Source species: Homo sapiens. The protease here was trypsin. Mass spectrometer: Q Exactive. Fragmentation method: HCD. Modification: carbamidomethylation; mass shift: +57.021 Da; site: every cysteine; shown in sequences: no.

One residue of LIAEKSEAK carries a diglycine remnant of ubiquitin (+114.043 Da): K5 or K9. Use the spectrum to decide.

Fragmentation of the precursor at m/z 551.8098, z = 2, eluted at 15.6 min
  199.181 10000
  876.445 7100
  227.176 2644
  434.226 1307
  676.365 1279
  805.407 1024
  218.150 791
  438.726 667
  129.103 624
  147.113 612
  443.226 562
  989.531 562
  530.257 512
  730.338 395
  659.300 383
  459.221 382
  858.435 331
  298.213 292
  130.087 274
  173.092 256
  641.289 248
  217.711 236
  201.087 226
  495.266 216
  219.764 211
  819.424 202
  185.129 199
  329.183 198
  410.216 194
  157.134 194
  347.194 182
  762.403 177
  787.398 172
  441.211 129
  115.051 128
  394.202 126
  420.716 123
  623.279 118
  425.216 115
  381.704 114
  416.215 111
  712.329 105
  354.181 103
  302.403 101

The location is K5: LIAEK(gg)SEAK. The evidence from y1 at 147.113, y2 at 218.150 and y4 at 434.226 fits K5 and not K9.

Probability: 0.99
Peak identities:
129.103	y1-H2O
130.087	y1-NH3
147.113	y1
157.134	internal IA-CO
173.092	internal AE-CO
185.129	internal IA
199.181	a2
201.087	internal AE
218.150	y2
227.176	b2
298.213	b3
329.183	y3-H2O
347.194	y3
394.202	y6-H2O^2
416.215	y4-H2O
425.216	internal AEK(gg)-H2O
434.226	y4
438.726	y7^2
441.211	internal EK(gg)S-H2O
443.226	internal AEK(gg)
459.221	internal EK(gg)S
495.266	y8^2
530.257	internal AEK(gg)S
676.365	y5
787.398	y6-H2O
805.407	y6
858.435	y7-H2O
876.445	y7
989.531	y8